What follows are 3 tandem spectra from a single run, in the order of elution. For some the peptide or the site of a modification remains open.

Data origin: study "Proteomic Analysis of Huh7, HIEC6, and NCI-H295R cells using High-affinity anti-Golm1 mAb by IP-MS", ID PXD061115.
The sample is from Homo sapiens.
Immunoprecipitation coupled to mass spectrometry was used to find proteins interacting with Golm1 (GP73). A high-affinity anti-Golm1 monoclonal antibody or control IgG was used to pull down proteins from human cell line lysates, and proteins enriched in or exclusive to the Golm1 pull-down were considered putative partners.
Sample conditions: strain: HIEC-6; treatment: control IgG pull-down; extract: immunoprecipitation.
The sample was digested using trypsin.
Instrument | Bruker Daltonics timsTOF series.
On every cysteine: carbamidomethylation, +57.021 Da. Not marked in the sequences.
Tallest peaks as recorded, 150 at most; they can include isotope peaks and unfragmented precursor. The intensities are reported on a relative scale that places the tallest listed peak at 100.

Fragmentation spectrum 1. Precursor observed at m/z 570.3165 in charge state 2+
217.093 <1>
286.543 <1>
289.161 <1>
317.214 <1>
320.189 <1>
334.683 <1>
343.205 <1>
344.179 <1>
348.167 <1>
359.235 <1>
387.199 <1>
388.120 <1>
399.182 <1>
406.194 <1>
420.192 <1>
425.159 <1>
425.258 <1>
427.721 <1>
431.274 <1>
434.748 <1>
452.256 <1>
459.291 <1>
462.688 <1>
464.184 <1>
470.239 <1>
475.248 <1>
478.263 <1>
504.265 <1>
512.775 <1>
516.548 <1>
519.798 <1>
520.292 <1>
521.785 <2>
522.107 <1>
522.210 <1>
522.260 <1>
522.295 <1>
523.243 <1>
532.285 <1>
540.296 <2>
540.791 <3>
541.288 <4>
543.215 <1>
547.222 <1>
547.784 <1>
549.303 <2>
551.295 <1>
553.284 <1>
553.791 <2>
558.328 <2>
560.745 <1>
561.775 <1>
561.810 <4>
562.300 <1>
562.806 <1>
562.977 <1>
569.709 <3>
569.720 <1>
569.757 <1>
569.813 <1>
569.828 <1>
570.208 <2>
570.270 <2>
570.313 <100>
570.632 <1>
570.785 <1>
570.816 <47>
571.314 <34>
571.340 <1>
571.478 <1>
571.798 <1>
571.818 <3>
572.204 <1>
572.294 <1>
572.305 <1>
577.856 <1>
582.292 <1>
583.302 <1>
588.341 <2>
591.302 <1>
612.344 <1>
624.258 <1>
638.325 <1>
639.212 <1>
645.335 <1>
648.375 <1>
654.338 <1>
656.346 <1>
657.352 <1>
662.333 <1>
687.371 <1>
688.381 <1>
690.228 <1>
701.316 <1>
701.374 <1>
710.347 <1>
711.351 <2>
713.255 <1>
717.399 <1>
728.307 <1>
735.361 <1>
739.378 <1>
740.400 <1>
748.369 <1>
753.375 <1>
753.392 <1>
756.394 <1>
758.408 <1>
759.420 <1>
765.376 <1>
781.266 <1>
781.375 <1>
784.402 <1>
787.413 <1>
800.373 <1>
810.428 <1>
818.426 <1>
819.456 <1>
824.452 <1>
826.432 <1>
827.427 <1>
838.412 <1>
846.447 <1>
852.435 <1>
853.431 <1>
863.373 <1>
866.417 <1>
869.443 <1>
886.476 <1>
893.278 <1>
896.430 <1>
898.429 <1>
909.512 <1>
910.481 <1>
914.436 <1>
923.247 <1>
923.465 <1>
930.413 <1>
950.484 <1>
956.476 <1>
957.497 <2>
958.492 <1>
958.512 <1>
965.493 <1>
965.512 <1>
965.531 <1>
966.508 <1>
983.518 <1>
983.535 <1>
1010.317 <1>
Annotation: 359.24 [y3]; 558.33 [y5]; 570.31 [precursor++]; 570.82 [precursor++ M+1]; 571.31 [precursor++ M+2]; 582.29 [b5]; 687.37 [y6]; 710.35 [b6]; 740.40 [y7-H2O]; 753.39 [a7]; 758.41 [y7]; 781.38 [b7]; 852.44 [b8]; 853.43 [b8 M+1]; 869.44 [y8-NH3]; 886.48 [y8]; 957.50 [y9]; 958.49 [y9 M+1]; 965.51 [b9]; 966.51 [b9 M+1]
Top candidate: (+26.02)-RAQAEQAALR
Estimated confidence: 85%
Calculated mass: 1138.6207 Da
Mass error: -2.0 ppm
Explained intensity: 64%
Backbone bonds with an ion: 9 of 9
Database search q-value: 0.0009

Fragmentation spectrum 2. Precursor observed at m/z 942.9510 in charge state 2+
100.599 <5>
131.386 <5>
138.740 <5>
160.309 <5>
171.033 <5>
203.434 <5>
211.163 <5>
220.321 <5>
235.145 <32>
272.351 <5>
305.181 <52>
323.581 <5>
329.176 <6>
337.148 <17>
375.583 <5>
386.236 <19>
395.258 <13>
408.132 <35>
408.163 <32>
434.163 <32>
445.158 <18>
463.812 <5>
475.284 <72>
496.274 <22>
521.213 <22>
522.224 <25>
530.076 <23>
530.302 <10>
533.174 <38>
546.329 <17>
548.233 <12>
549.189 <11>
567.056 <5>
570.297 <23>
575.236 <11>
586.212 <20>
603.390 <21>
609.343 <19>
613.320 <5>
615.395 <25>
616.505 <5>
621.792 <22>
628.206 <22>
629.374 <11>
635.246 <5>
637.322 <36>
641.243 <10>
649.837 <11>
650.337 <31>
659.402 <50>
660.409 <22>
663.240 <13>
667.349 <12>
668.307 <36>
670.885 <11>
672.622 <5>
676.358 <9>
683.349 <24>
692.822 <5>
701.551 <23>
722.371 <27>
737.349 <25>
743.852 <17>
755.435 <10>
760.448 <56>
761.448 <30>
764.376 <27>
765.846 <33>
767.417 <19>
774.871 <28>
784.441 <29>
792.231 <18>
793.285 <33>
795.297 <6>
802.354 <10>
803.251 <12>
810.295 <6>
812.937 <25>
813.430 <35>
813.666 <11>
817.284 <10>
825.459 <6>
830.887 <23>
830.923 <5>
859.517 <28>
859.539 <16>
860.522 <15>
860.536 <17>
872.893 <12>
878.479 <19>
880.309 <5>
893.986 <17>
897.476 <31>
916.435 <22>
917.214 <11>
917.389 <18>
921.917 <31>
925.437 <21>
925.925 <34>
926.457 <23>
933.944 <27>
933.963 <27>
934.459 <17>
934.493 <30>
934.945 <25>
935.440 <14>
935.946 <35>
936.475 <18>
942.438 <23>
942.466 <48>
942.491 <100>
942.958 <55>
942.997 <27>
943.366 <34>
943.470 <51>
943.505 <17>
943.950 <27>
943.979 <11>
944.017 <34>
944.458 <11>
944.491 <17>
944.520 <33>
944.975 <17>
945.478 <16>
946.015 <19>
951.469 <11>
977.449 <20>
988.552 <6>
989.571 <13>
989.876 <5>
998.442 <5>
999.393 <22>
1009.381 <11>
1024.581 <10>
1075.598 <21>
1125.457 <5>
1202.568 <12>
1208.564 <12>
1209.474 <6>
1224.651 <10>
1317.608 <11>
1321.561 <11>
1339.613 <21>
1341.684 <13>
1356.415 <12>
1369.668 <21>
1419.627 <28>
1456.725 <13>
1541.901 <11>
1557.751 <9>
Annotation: 305.18 [y3]; 475.28 [y5]; 546.33 [y6]; 549.19 [b5]; 659.40 [y7]; 660.41 [y7 M+1]; 663.24 [b6]; 760.45 [y8]; 761.45 [y8 M+1]; 793.29 [b7-NH3]; 810.30 [b7]; 859.52 [y9]; 860.52 [y9 M+1]; 880.31 [b8-NH3]; 933.94 [precursor-H2O++]; 988.55 [y10]; 1075.60 [y11]; 1125.46 [b10]; 1209.47 [b11-NH3]; 1321.56 [b12-H2O]
Top candidate: (+26.02)-M(+15.99)SSNSNFSEVTLAGLASK
Estimated confidence: 85%
Calculated mass: 1883.8935 Da
Mass error: -3.2 ppm
Explained intensity: 17%
Backbone bonds with an ion: 10 of 17
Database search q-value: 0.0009

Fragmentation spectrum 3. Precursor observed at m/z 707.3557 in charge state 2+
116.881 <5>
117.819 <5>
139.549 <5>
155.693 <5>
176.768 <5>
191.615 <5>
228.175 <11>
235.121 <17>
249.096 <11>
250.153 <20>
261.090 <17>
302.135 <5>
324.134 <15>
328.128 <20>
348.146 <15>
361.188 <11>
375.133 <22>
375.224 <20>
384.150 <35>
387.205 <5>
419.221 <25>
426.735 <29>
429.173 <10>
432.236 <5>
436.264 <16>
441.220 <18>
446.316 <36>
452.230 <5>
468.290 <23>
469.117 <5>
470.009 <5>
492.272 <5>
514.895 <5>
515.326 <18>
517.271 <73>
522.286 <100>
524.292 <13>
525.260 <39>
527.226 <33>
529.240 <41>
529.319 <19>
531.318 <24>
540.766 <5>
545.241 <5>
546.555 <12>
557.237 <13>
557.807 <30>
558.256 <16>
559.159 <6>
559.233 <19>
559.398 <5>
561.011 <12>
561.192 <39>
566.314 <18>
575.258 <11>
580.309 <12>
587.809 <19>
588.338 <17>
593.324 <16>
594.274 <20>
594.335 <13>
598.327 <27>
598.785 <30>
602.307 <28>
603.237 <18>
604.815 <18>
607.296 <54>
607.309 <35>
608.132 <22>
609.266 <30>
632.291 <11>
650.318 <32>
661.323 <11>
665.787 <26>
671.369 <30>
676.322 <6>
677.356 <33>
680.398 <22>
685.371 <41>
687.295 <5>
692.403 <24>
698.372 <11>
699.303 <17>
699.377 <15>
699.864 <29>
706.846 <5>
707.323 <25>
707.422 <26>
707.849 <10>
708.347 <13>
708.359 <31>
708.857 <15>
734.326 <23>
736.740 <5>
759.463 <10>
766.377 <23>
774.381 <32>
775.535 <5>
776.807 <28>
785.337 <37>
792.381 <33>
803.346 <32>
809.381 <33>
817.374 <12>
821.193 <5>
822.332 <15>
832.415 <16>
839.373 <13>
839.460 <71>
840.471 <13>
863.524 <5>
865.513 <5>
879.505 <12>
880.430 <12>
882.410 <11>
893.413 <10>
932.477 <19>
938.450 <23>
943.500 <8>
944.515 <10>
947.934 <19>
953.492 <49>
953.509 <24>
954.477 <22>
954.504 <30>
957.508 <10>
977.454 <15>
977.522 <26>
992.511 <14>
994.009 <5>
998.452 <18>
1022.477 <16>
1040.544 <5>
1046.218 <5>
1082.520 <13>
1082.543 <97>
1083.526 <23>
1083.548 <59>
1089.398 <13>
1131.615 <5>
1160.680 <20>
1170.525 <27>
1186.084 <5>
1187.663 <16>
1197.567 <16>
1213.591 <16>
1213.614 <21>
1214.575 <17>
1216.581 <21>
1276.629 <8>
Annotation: none made
Top candidate: unknown